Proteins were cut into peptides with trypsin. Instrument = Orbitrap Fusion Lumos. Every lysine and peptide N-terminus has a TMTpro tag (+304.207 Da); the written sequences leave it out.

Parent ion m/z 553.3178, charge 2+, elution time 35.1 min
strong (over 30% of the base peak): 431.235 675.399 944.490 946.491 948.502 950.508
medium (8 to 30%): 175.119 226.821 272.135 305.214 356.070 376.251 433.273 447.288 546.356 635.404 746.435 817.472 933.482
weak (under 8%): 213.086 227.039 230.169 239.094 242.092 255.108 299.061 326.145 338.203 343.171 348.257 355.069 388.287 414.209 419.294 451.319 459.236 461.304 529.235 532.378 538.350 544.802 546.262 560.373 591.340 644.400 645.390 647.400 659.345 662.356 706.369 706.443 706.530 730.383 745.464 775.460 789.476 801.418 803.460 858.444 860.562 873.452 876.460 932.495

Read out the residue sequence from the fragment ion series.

Taking the precursor at m/z 553.3178 with its charge of 2+, we get a neutral mass of 1104.621 Da.

y ladder as read from the C-terminus, with water plus a proton (19.018) as the base:
y1 175.119: +156.101 = R
y(n) 431.235: +256.116 = maybe Q + Q
y(n) 546.262: +115.027 = D
y(n) 659.345: +113.083 = L/I
y(n) 730.383: +71.038 = A
Spacing between the final y ion and MH+: 375.25 = A with the terminal +304.21

b series, read from the N-terminus, beginning at a proton (1.007):
b1 376.251: +375.244 = A with the terminal +304.21
b2 447.288: +71.037 = A
b3 560.373: +113.085 = L/I
b4 675.399: +115.026 = D
b5 746.435: +71.036 = A
b6 817.472: +71.037 = A
Going from the last b ion to the whole peptide (MH+ minus water): 270.15 = a gap (could be N + R, in either order)

Joining the ladders at b 817.472 and y 175.119: 114.04 = N

The matched sequence, AAIDAANR, has a theoretical mass of 1104.621 Da. Telling L from I takes more than these masses.

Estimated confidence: 0.99
Fragment ions:
ion	m/z
y1 +R	175.119
y4 +AAN	431.235
y5 +D	546.262
y6 +I	659.345
y7 +A	730.383
b1 +A	376.251
b2 +A	447.288
b3 +I	560.373
b4 +D	675.399
b5 +A	746.435
b6 +A	817.472
y2-NH3	272.135
y3-NH3	343.171
y4-NH3	414.209
y5-NH3	529.235
a1	348.257
a2	419.294
a3	532.378
a4	647.400
a6	789.476
parent-NH3++	544.802
tag ion	305.214